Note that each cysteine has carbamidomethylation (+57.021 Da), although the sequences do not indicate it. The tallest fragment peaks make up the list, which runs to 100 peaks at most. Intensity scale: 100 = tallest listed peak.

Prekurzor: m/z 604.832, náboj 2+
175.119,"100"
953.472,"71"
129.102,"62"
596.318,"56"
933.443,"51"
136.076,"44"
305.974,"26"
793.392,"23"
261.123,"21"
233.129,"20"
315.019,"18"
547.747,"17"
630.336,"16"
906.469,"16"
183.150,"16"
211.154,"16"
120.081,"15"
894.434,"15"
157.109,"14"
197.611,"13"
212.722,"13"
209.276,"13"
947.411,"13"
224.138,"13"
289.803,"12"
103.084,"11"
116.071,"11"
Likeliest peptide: RVPYNYLQR, 0.99
Modified residues: none
Intensity explained: 49%
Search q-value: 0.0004
Organism: Homo sapiens
Order taken from the database: R1-V2, P3-N5
Peak annotations:
* 136.08 = Imm-Y
* 175.12 = y1
* 261.12 = int. PY
* 596.32 = prec-NH3++
* 630.34 = b5
* 793.39 = b6
* 906.47 = b7
* 953.47 = y7

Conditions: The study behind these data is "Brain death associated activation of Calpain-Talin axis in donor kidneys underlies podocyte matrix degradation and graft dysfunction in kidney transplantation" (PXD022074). organism=Homo sapiens. The sample: run type: fraction series; material: kidney cortex biopsy, pooled; fraction: gel slice 09. The enzyme used for digestion was trypsin. Instrument = Q Exactive HF.